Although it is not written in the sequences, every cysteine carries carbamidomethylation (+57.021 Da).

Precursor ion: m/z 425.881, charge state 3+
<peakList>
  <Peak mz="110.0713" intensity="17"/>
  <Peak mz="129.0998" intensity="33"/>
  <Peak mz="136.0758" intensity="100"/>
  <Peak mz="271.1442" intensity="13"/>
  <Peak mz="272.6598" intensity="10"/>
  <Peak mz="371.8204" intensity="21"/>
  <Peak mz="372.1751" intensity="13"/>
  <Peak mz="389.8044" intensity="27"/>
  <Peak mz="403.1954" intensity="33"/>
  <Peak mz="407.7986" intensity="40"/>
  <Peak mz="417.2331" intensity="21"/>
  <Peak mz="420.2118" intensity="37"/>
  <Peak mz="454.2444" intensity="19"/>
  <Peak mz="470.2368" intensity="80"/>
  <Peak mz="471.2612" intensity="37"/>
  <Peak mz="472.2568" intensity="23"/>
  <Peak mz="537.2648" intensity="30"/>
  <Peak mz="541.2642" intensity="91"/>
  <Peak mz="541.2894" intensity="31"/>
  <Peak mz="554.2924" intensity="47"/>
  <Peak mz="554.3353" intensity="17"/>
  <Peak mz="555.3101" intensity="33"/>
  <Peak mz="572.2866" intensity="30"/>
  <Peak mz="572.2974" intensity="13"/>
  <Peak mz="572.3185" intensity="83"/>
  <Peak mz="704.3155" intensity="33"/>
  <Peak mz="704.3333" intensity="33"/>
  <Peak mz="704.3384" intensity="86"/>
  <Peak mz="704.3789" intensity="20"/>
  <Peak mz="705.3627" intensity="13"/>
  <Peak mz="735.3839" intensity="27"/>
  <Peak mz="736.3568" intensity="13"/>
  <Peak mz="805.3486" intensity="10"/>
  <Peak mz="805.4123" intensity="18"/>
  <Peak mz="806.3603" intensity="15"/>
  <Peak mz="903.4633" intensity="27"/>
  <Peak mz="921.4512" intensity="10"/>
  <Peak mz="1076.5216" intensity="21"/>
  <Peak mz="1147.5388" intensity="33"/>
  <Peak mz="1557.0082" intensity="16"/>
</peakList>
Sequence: KAGDVTYADAHK, very high
Modifications: none; Formula: C55H86N16O19; Intensity explained: 59%; Backbone bonds with an ion: 8 of 11; Residues the ladder does not order: G3-D4, A10-K12
Fragment assignments:
110.0713,immonium H
129.0998,y1-H2O
136.0758,immonium Y
271.1442,y5²⁺
372.1751,b4
403.1954,y7²⁺
420.2118,p-NH3³⁺
454.2444,b5-NH3
470.2368,y4
471.2612,b5
472.2568,b5 13C
541.2642,y5
554.2924,b6-H2O
572.2974,b6
704.3384,y6
735.3839,b7
805.4123,y7
921.4512,b9
1076.5216,y10
1147.5388,y11

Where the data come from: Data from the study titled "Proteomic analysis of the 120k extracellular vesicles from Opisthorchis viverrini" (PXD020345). Organism: Opisthorchis viverrini. The sample: material: 120k extracellular vesicles from adult worm excretory/secretory products; medium: RPMI 1640 with 1% glucose; extract: intravesicular cargo proteins (sonication release); fraction: gel slice 5. Digest: trypsin. Measurements were performed with TripleTOF 6600 as the instrument.